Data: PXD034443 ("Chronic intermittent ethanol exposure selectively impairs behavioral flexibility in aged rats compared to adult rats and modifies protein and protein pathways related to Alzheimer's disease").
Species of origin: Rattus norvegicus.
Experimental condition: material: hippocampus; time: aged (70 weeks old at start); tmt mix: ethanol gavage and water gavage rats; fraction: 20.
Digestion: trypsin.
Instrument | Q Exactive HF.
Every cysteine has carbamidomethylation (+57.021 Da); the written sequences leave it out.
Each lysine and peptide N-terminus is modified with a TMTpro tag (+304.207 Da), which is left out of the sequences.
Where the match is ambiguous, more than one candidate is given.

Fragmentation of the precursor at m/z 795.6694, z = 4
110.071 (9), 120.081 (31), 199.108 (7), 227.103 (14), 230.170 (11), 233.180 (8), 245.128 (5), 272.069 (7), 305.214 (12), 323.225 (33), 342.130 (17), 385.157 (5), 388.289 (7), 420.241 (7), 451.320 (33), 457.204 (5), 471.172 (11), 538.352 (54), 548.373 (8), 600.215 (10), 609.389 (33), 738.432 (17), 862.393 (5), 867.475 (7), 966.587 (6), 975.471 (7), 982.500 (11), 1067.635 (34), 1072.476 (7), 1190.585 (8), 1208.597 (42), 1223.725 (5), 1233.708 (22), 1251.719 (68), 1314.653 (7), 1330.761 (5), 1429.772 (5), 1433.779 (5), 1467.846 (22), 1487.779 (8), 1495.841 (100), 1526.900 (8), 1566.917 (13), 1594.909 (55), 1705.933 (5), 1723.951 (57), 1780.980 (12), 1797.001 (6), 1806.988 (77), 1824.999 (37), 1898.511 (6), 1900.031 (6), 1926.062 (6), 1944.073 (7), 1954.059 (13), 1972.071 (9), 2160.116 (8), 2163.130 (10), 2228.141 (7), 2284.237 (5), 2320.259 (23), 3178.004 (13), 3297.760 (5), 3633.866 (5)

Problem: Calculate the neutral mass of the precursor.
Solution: In daltons, 3178.648, from (m/z − 1.00728) × 4.

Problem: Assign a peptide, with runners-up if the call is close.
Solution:
- DKNTPSPFVETFPEDEEASK (prob. 0.99)

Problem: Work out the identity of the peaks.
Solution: imm. F at 120.081; TP internal at 199.108; PE internal at 227.103; PF internal at 245.128; tag ion at 305.214; PED internal at 342.130; b1 at 420.241; y1 at 451.320; PEDE internal at 471.172; y2 at 538.352; PEDEE internal at 600.215; y3 at 609.389; y4 at 738.432; y5 at 867.475; b3 at 966.587; y6 at 982.500; b4 at 1067.635; y8-H2O at 1190.585; y8 at 1208.597; a6 at 1223.725; b6-H2O at 1233.708; b6 at 1251.719; b7-H2O at 1330.761; a8 at 1467.846; b8 at 1495.841; a9 at 1566.917; b9 at 1594.909; b10-H2O at 1705.933; b10 at 1723.951; a11 at 1797.001; b11-H2O at 1806.988; b11 at 1824.999; a12 at 1944.073; b12-H2O at 1954.059; b12 at 1972.071